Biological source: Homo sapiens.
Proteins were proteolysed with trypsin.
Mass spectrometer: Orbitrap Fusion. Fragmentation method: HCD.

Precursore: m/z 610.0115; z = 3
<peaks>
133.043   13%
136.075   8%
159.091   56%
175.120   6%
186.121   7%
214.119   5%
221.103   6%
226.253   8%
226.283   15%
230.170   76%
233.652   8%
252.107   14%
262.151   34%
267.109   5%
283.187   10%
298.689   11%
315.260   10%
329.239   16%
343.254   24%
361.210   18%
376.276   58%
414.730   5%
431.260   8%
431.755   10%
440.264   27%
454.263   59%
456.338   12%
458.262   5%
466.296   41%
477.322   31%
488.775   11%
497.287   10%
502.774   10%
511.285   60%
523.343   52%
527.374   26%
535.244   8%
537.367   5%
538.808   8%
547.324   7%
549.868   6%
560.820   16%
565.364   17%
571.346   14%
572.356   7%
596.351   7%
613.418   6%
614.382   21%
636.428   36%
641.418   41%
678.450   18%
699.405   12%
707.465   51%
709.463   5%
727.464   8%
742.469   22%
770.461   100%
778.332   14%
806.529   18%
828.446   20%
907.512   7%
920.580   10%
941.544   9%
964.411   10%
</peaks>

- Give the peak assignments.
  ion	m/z
immonium C(cam)	133.04
cleaved tag	230.17
y3-18^2	298.69
b1	361.21
y1	376.28
b2	458.26
y2	477.32
b3	571.35
y3	614.38
b4	699.41
y4	727.46
b5	828.45

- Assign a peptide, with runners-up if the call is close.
  (tmt)-MPLQELC(cam)LHTK(tmt) [99%]